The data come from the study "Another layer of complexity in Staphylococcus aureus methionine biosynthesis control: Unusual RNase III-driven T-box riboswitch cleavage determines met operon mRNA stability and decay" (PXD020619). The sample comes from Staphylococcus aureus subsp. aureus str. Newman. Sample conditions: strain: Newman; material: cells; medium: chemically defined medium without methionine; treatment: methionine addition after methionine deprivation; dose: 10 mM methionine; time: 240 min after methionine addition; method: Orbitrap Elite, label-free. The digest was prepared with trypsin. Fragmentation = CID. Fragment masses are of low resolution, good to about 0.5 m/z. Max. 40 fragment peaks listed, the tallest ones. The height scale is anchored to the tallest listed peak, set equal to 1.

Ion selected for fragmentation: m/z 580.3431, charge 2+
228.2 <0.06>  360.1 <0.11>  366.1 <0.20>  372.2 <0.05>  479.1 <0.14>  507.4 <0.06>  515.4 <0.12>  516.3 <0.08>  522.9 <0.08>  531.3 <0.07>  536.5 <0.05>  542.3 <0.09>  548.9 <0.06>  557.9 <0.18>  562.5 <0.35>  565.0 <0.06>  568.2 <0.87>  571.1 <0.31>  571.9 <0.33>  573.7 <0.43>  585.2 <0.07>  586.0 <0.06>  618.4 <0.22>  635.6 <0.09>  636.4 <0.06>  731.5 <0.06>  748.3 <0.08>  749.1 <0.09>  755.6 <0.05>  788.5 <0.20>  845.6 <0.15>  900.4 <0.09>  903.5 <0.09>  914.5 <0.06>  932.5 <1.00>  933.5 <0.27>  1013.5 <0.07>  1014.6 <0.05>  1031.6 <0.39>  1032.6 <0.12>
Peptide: KVSGGLSSVAVR
How sure: 99%
Theoretical neutral mass: 1158.6721 Da; Precursor mass error: -0.4 ppm; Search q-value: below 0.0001; Protein match: Threonylcarbamoyl-AMP synthase (NWMN_2020, A0A0H3K9Q8); Location: 116-127; Precursor neutral mass: 1158.672 Da; Stretches of unproven order: S8-R12
Identified fragments: 228.2: b(2) | 366.1: y(7)²⁺ | 372.2: b(4) | 507.4: y(11)-H2O²⁺ | 531.3: y(5) | 542.3: b(6) | 571.1: parent-H2O²⁺ | 618.4: y(6) | 731.5: y(7) | 788.5: y(8) | 845.6: y(9) | 914.5: y(10)-H2O | 932.5: y(10) | 933.5: y(10) M+1 | 1031.6: y(11) | 1032.6: y(11) M+1